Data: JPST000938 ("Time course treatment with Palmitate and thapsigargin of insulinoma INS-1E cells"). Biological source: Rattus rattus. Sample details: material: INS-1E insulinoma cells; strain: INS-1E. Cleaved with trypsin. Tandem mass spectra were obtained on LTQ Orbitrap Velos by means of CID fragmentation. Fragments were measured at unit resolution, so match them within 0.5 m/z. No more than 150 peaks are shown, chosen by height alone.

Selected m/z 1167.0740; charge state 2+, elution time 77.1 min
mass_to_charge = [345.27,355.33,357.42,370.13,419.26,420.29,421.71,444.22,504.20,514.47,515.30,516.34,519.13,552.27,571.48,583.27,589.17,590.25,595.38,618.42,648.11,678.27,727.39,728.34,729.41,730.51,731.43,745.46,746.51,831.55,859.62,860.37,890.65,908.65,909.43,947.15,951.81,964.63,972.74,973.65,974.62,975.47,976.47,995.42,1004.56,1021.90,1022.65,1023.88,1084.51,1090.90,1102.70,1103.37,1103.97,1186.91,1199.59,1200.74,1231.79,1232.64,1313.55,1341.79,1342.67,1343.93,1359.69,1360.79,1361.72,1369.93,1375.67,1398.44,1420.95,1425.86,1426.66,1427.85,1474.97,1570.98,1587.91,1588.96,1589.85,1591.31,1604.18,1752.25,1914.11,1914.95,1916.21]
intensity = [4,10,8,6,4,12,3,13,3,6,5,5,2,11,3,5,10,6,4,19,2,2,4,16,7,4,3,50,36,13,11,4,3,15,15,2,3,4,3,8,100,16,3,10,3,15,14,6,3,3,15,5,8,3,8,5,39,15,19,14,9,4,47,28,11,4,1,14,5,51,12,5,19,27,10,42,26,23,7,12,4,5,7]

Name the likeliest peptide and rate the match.
- (+304.21)-DYFEDQPLLYPPGFDGR, 0.99

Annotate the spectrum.
b1: 420.29
b3: 730.51
y7: 745.46
a4: 831.55
b4: 859.62
y8-H2O: 890.65
y8: 908.65
b5: 974.62
b5 iso1: 975.47
y9-NH3: 1004.56
b6-H2O: 1084.51
b6: 1102.70
b7: 1199.59
b7 iso1: 1200.74
y11: 1231.79
y11 iso1: 1232.64
y12-H2O: 1341.79
y12-H2O iso1: 1342.67
y12: 1359.69
y12 iso1: 1360.79
b9: 1425.86
y13: 1474.97
b10-H2O: 1570.98
b10: 1588.96
b10 iso1: 1589.85
y16: 1914.11

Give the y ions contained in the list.
y7, y8, y11, y12, y13 and y16.

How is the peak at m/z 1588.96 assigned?
The signal at m/z 1588.96 corresponds to b10, namely the first 10 residues (DYFEDQPLLY), charge 1+.

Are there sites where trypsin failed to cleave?
Missed cleavages: none.